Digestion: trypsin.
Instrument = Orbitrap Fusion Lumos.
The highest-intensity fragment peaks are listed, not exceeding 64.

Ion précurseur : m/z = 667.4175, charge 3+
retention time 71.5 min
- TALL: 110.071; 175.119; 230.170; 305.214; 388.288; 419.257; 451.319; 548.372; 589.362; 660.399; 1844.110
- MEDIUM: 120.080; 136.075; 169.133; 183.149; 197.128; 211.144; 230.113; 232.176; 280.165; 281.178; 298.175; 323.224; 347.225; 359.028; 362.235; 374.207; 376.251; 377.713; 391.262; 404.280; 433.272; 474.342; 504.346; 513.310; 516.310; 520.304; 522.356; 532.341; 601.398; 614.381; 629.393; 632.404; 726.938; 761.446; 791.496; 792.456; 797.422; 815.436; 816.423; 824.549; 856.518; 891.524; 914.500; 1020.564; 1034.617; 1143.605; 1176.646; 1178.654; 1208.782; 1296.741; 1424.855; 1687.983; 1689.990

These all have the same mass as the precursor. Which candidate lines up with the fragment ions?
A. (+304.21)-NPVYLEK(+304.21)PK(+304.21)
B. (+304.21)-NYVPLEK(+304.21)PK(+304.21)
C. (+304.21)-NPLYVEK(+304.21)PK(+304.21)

Select C ((+304.21)-NPLYVEK(+304.21)PK(+304.21)). A count of matched b and y ions gives 8 for A, 7 for B and 11 for C.

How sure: 99%
Interpreted peaks: 136.075 [imm(Y)]; 305.214 [tag ion]; 374.207 [PLY internal]; 391.262 [a1]; 419.257 [b1]; 451.319 [y1]; 516.310 [b2]; 548.372 [y2]; 601.398 [a3]; 629.393 [b3]; 726.938 [b7++]; 791.496 [y8++]; 792.456 [b4]; 891.524 [b5]; 1020.564 [b6]; 1034.617 [PLYVEK(+304.21) internal]; 1208.782 [y5]